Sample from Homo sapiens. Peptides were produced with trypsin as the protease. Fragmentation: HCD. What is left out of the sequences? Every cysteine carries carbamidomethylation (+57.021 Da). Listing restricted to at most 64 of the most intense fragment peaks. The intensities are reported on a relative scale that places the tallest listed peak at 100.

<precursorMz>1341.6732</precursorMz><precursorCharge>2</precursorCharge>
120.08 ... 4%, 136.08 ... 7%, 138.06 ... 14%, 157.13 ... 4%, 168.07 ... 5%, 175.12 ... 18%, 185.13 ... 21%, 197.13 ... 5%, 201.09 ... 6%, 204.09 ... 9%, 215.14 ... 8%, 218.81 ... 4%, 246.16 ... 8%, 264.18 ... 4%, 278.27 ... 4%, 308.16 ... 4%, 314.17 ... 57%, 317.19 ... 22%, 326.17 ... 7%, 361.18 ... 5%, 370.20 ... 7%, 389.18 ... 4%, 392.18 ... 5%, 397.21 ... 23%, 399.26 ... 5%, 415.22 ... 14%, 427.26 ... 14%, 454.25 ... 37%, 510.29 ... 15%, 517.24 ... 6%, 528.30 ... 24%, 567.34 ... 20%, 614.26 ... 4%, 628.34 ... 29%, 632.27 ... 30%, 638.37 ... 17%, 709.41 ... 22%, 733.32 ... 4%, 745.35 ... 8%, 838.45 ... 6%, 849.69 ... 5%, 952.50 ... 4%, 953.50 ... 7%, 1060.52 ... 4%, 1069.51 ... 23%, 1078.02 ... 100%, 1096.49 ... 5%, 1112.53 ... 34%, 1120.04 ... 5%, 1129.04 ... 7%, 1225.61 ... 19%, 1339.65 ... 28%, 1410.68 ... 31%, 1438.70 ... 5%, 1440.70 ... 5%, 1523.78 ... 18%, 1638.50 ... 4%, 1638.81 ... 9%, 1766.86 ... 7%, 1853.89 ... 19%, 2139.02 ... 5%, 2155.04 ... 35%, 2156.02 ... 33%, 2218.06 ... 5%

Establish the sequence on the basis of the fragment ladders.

The precursor, m/z 1341.6732 with charge state 2+, has neutral mass 2681.332 Da.

Here is the y series, read from the C-terminus and starting from water plus a proton (19.018):
y1 175.12: +156.10 = R
y2 246.16: +71.04 = A
y3 317.19: +71.03 = A
y4 454.25: +137.06 = H
y5 567.34: +113.09 = L/I
y6 638.37: +71.03 = A
y7 709.41: +71.04 = A
y8 838.45: +129.04 = E
y9 952.50: +114.05 = N
y10 1112.53: +160.03 = C(+57.02)
y11 1225.61: +113.08 = L/I
y12 1339.65: +114.04 = N
y13 1410.68: +71.03 = A
y14 1523.78: +113.10 = L/I
y15 1638.81: +115.03 = D
y 1766.86: +128.05 = a gap consistent with Q, or A + G
y 1853.89: +87.03 = S
y 2155.04: +301.15 = a gap that this step does not resolve
From the last y ion up to MH+: 527.30 = a gap that this step does not resolve

b ions, from the N-terminus, starting at a proton (1.007):
b2 185.13: +184.12 = a gap consistent with A + L/I
b3 314.17: +129.04 = E
b4 427.26: +113.09 = L/I
b5 528.30: +101.04 = T

From these steps alone: {184.12}ELT{301.15}S{128.05}DLANLCNEAALHAAR. Leu and Ile weigh the same, so both are written L.

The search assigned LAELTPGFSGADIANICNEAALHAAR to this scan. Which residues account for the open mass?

Gap 184.12 -> LA (184.121)
Gap 301.15 -> PGF (301.143)
Gap 128.05 -> GA (128.059)
Its calculated mass is 2681.323 Da, and the precursor gives 2681.332.

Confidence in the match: 0.99
Fragment ions:
- F immonium, 120.08
- a2+, 157.13
- y1+, 175.12
- b2+, 185.13
- internal LT-H2O, 197.13
- internal AE, 201.09
- internal LT, 215.14
- y2+, 246.16
- b3+, 314.17
- y3+, 317.19
- internal PGFS, 389.18
- a4+, 399.26
- internal AELT, 415.22
- b4+, 427.26
- y4+, 454.25
- b5-H2O+, 510.29
- internal PGFSGA, 517.24
- b5+, 528.30
- y5+, 567.34
- y6+, 638.37
- y7+, 709.41
- y8+, 838.45
- y9+, 952.50
- y21-NH3++, 1069.51
- y21++, 1078.02
- y10+, 1112.53
- y11+, 1225.61
- y12+, 1339.65
- y13+, 1410.68
- b15-NH3+, 1440.70
- y14+, 1523.78
- y15+, 1638.81
- y17+, 1766.86
- y18+, 1853.89
- y21+, 2155.04